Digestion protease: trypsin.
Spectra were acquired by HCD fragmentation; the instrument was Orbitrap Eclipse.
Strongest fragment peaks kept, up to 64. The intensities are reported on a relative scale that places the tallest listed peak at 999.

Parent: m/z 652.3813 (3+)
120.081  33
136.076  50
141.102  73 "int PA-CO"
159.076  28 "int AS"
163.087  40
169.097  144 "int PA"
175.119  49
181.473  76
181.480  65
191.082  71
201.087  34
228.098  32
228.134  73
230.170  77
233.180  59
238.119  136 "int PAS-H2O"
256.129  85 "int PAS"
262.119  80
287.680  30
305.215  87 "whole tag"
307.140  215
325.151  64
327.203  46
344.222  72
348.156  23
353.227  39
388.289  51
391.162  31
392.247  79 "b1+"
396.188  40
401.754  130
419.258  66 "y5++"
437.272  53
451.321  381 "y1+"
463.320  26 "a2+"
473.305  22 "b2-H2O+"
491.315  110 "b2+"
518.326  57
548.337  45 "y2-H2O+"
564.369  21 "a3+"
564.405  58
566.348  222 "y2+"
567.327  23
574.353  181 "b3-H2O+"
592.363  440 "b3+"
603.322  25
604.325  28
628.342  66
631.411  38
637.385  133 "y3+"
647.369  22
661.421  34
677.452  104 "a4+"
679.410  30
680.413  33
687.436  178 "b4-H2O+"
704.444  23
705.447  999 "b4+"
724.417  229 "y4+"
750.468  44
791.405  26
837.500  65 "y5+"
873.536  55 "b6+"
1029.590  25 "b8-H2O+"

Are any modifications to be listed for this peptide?
Yep: a TMTpro tag on the N-terminus, deamidation on N13 and a TMTpro tag on K14.

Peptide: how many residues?
Residue count: 14.

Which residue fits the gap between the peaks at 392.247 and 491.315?
For a gap of 99.068, the match is valine (V), with residue mass 99.068.

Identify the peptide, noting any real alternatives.
[TMTpro]-SVTLPASSALSAN[Deamidated]K[TMTpro]
P(correct): 99%
Close rivals: nothing close

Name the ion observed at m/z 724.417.
The peak at m/z 724.417 comes from y4+, that is, the last 4 residues (SANK), charge 1+.